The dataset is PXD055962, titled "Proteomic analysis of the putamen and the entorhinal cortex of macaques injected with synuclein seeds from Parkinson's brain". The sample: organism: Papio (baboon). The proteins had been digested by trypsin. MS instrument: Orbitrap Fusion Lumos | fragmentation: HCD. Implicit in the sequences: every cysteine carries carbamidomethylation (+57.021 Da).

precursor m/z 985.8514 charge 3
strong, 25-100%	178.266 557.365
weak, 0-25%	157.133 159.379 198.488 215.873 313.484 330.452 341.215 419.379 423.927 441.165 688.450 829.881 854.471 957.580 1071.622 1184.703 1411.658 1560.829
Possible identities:
1. ALGNICYDSHSLQAQLINMGVIPTLVK (0.60)
2. something else (0.40)
Measured neutral mass: 2954.532 Da
Annotation:
- 557.365: y5
- 1071.622: y10
- 1184.703: y11
- 957.580: y9
- 829.881: b15 2+
- 157.133: a2
- 341.215: internal-LIN